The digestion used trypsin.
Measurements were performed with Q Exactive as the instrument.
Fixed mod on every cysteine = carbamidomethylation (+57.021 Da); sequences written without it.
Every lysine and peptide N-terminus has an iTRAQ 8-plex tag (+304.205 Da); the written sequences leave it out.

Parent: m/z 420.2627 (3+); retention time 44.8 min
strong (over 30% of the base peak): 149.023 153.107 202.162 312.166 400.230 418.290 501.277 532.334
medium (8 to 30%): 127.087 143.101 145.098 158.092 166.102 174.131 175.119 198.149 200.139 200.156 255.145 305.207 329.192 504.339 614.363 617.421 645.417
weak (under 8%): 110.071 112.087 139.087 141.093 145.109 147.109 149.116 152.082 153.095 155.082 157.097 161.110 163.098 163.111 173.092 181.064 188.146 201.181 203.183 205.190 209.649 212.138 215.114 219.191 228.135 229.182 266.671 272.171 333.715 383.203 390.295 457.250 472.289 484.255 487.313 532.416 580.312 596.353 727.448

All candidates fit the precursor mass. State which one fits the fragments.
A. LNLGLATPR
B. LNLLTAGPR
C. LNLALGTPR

Candidate B: LNLLTAGPR. The b and y ions that match come to 7 for A, 10 for B and 7 for C.

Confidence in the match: confident
Interpreted peaks: 532.334 is b2, 501.277 is y5, 418.290 is b1, 400.230 is y4, 312.166 is y3-NH3, 645.417 is b3, 255.145 is y2-NH3, 329.192 is y3, 175.119 is y1, 614.363 is y6, 145.098 is internal TA-CO, 158.092 is y1-NH3, 504.339 is a2, 200.139 is internal NL-CO, 617.421 is a3, 127.087 is internal GP-CO, 272.171 is y2, 390.295 is a1, 596.353 is y6-H2O, 155.082 is internal GP, 383.203 is y4-NH3, 484.255 is y5-NH3, 112.087 is imm(R-NH3), 727.448 is y7, 173.092 is internal TA, 228.135 is internal NL